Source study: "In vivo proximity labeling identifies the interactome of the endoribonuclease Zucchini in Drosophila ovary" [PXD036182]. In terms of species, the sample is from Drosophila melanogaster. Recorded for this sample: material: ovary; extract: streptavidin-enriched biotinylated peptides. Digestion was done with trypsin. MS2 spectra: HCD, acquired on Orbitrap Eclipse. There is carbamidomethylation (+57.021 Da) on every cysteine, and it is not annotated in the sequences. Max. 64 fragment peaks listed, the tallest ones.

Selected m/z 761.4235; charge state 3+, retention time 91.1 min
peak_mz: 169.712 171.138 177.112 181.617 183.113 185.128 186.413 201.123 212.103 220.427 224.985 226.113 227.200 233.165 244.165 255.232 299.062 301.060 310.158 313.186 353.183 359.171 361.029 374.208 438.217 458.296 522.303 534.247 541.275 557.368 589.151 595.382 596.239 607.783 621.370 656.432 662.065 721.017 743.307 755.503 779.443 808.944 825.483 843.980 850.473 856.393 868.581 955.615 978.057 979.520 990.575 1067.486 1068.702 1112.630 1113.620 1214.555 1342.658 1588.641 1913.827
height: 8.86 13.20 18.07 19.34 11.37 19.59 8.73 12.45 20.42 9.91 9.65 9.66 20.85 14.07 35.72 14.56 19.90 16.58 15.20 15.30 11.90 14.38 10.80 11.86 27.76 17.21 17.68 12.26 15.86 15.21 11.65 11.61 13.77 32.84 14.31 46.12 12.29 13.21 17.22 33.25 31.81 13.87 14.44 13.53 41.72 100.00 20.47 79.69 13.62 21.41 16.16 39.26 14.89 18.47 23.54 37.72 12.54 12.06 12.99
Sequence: NNTEHFIPNFISLVVVTLPK (confidence 99%)
PTMs: none
Theoretical neutral mass: 2281.2471 Da
Bonds covered: 12 of 19
Protein match: ORM1-like protein (ORMDL, Q9VP04)
Protein positions: 120-139
Taxon: Drosophila melanogaster
Observed mass: 2281.249 Da
Order not fixed by the main ion series: N1-H5, P8-N9, T17-L18, P19-K20
Labelled peaks: y2 +PK 244.165, y4 +TL 458.296, y5 +V 557.368, y6 +V 656.432, y7 +V 755.503, y8 +L 868.581, y9 +S 955.615, y10 +I 1068.702, b5 596.239, b6 +F 743.307, b7 +I 856.393, b9 +PN 1067.486, b9++ 534.247, b10 +F 1214.555, b10++ 607.783, int(IS-H2O) 183.113, int(IS) 201.123, int(PN) 212.103, int(PNF) 359.171